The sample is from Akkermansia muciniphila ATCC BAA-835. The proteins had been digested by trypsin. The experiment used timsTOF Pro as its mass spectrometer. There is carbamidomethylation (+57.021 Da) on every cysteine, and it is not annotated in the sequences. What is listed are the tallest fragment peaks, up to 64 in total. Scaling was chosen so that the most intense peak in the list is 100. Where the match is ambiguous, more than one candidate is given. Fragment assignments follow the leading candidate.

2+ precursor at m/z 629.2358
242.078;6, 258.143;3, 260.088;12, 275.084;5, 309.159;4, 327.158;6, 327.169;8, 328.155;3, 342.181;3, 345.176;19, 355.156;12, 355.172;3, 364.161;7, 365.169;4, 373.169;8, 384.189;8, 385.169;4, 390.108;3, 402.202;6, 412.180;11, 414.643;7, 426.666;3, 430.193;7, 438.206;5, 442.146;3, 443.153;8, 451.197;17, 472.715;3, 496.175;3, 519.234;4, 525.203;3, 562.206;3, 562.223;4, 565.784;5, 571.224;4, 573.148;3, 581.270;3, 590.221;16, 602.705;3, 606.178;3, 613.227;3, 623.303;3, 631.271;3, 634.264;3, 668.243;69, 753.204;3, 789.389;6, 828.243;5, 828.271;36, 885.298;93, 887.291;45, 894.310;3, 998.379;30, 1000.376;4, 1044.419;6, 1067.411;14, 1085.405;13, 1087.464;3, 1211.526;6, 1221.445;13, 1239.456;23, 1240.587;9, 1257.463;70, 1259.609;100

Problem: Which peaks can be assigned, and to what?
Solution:
- y3 +CGK, 364.161
- y4 +S, 451.197
- y6 +GC, 668.243
- y7 +C, 828.271
- y7(2+), 414.643
- y8 +G, 885.298
- y8(2+), 443.153
- y9 +L, 998.379
- y10 +S, 1085.405
- b3 +GDS, 260.088
- b4 +L, 373.169
- b5 +G, 430.193
- b6 +C, 590.221
- b9 +GCS, 894.310
- y10-H2O, 1067.411
- b3-H2O, 242.078
- b4-H2O, 355.156
- b5-H2O, 412.180
- a4, 345.176
- a6, 562.223
- p, 1257.463
- SLG internal, 258.143

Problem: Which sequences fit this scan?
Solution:
* GDSLGCGCSCGK - secure, 99%

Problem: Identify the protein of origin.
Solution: Glyceraldehyde-3-phosphate dehydrogenase (Amuc_1417, B2UKW7), residues 330 to 341.

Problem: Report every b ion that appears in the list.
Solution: b3, b4, b5, b6 and b9.

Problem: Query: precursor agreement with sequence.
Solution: The computed m/z is 629.2365; the error is therefore -1.1 ppm.

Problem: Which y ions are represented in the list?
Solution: y3, y4, y6, y7, y8, y9 and y10.